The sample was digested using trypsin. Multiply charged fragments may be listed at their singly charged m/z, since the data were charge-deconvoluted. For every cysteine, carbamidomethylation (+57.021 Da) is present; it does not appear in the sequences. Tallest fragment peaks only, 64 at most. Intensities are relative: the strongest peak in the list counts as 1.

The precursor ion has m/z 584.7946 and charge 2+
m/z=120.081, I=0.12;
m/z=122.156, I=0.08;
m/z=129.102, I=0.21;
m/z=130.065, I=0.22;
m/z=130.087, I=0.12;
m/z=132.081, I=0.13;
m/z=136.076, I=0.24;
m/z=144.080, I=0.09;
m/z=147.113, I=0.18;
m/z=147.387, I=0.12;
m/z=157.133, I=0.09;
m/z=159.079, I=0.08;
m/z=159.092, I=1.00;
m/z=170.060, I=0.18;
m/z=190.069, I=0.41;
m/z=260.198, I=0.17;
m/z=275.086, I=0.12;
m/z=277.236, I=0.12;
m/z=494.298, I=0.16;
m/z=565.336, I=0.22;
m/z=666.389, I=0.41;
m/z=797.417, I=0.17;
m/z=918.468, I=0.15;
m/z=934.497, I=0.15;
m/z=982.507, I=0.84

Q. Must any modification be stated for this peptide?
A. Negative.

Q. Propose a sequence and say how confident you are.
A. WGQMTASFLK
Assignment confidence: very strong, 99%

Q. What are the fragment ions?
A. [(120.081, "imm(F)"), (129.102, "y1-H2O"), (130.087, "y1-NH3"), (147.113, "y1"), (159.079, "internal AS"), (159.092, "imm(W)"), (260.198, "y2"), (494.298, "y4"), (565.336, "y5"), (666.389, "y6"), (797.417, "y7"), (982.507, "y9")]

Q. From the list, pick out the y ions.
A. y1, y2, y4, y5, y6, y7 and y9.

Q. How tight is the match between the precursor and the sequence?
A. The expected m/z is 584.7946, making the error 0.0 ppm.

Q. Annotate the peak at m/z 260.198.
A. The peak at m/z 260.198 is the ion y2, which here means the last 2 residues (LK), charge 1+.

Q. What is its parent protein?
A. palmitoyl-protein hydrolase (LOC118272632, A0A2H1X153, Spodoptera frugiperda), residues 173 to 182; the same sequence is also encoded elsewhere (other genes: 1).